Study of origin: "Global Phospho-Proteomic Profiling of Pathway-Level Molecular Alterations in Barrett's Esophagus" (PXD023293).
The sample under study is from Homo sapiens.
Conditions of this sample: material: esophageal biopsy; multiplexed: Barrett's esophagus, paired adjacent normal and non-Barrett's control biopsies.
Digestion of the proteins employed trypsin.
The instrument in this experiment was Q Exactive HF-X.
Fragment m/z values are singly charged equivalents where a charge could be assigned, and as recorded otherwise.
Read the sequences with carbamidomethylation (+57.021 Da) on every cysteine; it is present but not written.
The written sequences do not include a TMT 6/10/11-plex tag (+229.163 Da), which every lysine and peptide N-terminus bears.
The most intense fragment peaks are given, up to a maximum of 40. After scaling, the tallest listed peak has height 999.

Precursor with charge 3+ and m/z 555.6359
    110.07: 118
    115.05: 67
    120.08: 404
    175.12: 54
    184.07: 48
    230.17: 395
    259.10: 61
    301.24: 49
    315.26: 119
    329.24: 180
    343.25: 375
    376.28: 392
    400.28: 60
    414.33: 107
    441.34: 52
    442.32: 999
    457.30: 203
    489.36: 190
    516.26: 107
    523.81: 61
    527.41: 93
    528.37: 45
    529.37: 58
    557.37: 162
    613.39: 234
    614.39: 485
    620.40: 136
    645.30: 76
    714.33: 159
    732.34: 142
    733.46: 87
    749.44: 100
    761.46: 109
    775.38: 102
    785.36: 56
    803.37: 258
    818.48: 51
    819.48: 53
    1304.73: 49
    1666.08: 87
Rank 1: GNDESAIEMIK
Match confidence: almost certain
Other possibilities: none in contention
Modifications: only the fixed ones; Chemical formula: C65[13C]8H123N15[15N]2O24S; Monoisotopic mass: 1663.8857 Da; Explained intensity: 32%; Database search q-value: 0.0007; Taxon: Homo sapiens; Observed mass: 1663.886 Da
What each peak is: 230.17 cleaved tag; 376.28 y1; 489.36 y2; 516.26 b3; 620.40 y3; 645.30 b4; 714.33 b5-H2O; 732.34 b5; 749.44 y4; 775.38 a6; 785.36 b6-H2O; 803.37 b6